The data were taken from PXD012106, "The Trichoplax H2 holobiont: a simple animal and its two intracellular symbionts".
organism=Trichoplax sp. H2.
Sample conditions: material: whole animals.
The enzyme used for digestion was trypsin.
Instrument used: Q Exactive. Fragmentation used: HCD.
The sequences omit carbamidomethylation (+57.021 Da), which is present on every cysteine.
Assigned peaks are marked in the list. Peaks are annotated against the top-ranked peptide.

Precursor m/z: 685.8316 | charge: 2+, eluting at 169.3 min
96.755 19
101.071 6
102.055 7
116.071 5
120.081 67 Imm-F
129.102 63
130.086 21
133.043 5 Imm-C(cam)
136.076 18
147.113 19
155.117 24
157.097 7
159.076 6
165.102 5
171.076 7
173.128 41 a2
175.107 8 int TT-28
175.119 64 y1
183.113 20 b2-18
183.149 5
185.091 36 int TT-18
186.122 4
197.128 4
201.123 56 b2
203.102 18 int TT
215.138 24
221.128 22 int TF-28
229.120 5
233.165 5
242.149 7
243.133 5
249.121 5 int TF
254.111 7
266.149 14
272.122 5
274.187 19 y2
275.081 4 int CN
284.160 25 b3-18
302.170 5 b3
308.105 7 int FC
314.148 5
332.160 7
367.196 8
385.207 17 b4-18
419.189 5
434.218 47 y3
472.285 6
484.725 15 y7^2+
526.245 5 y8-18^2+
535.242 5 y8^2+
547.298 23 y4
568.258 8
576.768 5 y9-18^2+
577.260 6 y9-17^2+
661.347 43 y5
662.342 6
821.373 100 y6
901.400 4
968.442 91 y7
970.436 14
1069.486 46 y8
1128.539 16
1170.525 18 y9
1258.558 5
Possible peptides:
  LSTTFCNLCVR	99%
Mods: only the fixed ones | Monoisotopic mass: 1369.6482 Da | Explained intensity: 69% | Bond coverage: 9 of 10 | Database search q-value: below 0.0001 | Measured neutral mass: 1369.649 Da | Order taken from the database: L1-S2